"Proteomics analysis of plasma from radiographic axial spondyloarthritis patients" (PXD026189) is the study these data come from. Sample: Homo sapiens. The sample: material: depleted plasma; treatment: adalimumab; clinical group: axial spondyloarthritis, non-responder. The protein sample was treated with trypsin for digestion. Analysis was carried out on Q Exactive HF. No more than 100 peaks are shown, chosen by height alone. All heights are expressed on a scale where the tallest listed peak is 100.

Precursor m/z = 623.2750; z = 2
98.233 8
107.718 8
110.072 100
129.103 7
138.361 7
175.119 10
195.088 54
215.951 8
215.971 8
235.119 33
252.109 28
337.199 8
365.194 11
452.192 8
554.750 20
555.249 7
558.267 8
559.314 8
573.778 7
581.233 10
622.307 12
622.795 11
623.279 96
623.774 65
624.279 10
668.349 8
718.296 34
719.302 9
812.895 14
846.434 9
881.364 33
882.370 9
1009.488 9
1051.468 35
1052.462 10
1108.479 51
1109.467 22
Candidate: HGGLYHENM(+31.99)R
Chance of being right: 90%
Could also be: n/a
Modified residues: dioxidation on M9 | Theoretical neutral mass: 1244.5357 Da | Precursor error: -0.2 ppm | Matched intensity: 77% | Species: Homo sapiens | Measured neutral mass: 1244.535 Da
Peak annotations: y1 = 175.119, y3 = 452.192, y4 = 581.233, y5 = 718.296, y6 = 881.364, y8 = 1051.468, y9 = 1108.479, y9^2 = 554.750, b2 = 195.088, b3 = 252.109, b4 = 365.194, a4 = 337.199, p^2 = 623.279, imm(H) = 110.072, y9^2+i = 555.249, p^2+i = 623.774, p^2+2i = 624.279, y5+i = 719.302, y6+i = 882.370, y8+i = 1052.462